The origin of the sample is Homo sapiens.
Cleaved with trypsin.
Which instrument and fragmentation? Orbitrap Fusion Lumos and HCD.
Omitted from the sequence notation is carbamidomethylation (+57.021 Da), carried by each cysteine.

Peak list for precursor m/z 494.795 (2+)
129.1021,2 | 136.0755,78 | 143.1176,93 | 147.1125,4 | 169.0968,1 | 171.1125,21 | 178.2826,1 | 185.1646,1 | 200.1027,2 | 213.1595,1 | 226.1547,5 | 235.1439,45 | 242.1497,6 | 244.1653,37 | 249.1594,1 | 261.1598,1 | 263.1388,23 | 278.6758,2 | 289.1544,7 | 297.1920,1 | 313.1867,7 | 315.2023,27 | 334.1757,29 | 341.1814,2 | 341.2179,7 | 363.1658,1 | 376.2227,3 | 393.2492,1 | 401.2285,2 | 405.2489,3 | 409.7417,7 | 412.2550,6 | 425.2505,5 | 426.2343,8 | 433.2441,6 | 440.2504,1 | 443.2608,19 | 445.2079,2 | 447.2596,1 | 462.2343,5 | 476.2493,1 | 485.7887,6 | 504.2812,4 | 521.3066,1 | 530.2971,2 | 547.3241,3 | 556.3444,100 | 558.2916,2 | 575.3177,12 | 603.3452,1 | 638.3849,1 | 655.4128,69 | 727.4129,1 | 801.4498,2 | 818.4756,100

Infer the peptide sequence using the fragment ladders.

Precursor m/z 494.795, charge 2+, neutral mass 987.575 Da.

Series: y; read from: C-terminus; start: water plus a proton (19.018):
y1 147.1125: +128.0947 = K
y2 244.1653: +97.0528 = P
y3 315.2023: +71.0370 = A
y4 443.2608: +128.0585 = Q
y5 556.3444: +113.0836 = L/I
y6 655.4128: +99.0684 = V
y7 818.4756: +163.0628 = Y
How far from the last y ion to MH+? 170.11 = a gap, perhaps A + V, or G + L/I

We read the b series from the N-terminus, starting from a proton (1.007):
b2 171.1125: +170.1052 = a gap, perhaps A + V, or G + L/I
b3 334.1757: +163.0632 = Y
b4 433.2441: +99.0684 = V

From these steps alone: {170.1052}YVLQAPK. L stands for leucine or isoleucine, which have the same mass.

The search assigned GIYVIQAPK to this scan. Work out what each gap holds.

170.1052 Da is GI, whose residues add up to 170.106.
Whole peptide: calculated 987.575 Da, measured 987.575.

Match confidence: 99%
Interpreted peaks:
129.1021 → y1-H2O
136.0755 → imm(Y)
143.1176 → a2
147.1125 → y1
169.0968 → internal-AP
171.1125 → b2
185.1646 → internal-VI-CO
200.1027 → internal-QA
213.1595 → internal-VI
226.1547 → y2-H2O
235.1439 → internal-YV-CO
242.1497 → internal-IQ
244.1653 → y2
263.1388 → internal-YV
278.6758 → y5²⁺
297.1920 → y3-H2O
313.1867 → internal-IQA
315.2023 → y3
334.1757 → b3
341.2179 → internal-VIQ
376.2227 → internal-IYV
401.2285 → y7-NH3²⁺
405.2489 → a4
409.7417 → y7²⁺
412.2550 → internal-VIQA
425.2505 → y4-H2O
426.2343 → y4-NH3
433.2441 → b4
443.2608 → y4
485.7887 → prec-H2O²⁺
504.2812 → internal-YVIQ
556.3444 → y5
638.3849 → y6-NH3
655.4128 → y6
727.4129 → b7-H2O
801.4498 → y7-NH3
818.4756 → y7